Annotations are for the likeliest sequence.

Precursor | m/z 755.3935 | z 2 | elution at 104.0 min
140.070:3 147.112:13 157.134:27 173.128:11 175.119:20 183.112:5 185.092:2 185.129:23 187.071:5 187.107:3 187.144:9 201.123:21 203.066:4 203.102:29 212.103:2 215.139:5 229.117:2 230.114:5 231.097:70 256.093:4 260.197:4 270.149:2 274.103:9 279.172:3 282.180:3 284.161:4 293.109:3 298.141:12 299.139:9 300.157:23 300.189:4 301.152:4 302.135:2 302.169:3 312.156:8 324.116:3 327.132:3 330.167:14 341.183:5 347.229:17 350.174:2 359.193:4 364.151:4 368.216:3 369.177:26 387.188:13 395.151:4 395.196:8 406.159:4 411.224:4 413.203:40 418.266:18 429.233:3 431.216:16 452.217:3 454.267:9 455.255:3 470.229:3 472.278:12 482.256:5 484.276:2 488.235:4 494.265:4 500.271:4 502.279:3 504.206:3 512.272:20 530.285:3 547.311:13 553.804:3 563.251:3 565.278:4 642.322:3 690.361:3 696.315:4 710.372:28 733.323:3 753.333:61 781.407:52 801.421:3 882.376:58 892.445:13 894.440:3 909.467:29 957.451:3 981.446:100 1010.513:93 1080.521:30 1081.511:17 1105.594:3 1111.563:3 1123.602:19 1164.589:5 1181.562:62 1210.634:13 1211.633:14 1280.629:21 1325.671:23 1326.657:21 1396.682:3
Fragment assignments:
147.112	y1
157.134	a2
185.129	b2
256.093	ADS-H2O internal
260.197	y2
274.103	ADS internal
284.161	SLT-H2O internal
300.157	b3
301.152	TQA internal
302.169	SLT internal
347.229	y3
359.193	a4
364.151	AYE internal
369.177	b4-H2O
387.188	b4
418.266	y4
472.278	a5
482.256	b5-H2O
500.271	b5
530.285	y5-NH3
547.311	y5
710.372	y6
781.407	y7
892.445	y8-NH3
909.467	y8
1010.513	y9
1105.594	y10-H2O
1123.602	y10
1210.634	y11
1211.633	y11 isotope
1325.671	y12
1396.682	y13
Best hit: LADSLTQAYEASIK
Estimated confidence: toss-up, 50%
Runners-up: IADSLTQAYEASIK (toss-up, 50%)
Leucine and isoleucine cannot be told apart here.
Measured neutral mass: 1508.772 Da
Likely interfering peptide: TEVTVVEGMQFDR (2+, m/z 755.86): y1 175.119, b2 231.097, b3 330.167, b4 431.216, y5 696.315, y6 753.333, y7 882.376, y8 981.446, y9 1080.521, y10 1181.562, y11 1280.629

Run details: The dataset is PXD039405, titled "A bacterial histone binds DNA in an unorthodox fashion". Peptides were produced with trypsin as the protease. How were the ions fragmented? By HCD.